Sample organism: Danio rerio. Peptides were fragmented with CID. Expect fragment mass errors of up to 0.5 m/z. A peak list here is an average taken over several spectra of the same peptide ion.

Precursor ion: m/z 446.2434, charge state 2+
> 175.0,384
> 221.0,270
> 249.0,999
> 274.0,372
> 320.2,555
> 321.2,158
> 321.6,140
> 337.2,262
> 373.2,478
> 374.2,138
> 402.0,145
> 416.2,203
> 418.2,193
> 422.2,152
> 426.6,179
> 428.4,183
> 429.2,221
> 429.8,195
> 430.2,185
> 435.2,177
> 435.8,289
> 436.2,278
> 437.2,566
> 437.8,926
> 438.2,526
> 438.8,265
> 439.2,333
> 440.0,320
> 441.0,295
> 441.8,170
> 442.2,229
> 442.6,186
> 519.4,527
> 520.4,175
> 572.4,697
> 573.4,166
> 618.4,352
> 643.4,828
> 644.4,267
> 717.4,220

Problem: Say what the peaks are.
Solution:
- 249.0: b2
- 643.4: y6
- 572.4: y5
- 437.2: precursor-H2O^2+
- 320.2: b3
- 519.4: b5
- 373.2: y3
- 175.0: y1
- 274.0: y2
- 618.4: b6
- 221.0: a2
- 644.4: y6 13C
- 717.4: b7
- 520.4: b5 13C
- 573.4: y5 13C
- 374.2: y3 13C

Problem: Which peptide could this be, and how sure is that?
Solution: Q(-17.03)HAQAVVR
Match probability: 98%
Alternative assignments: nothing close

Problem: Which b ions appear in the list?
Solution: b2, b3, b5, b6 and b7.

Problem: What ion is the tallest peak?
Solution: m/z 249.0 corresponds to b2, i.e. the first 2 residues (QH), charge 1+.

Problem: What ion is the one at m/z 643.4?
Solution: At m/z 643.4: y6, corresponding to the last 6 residues (AQAVVR), charge 1+.

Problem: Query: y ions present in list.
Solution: y1, y2, y3, y5 and y6.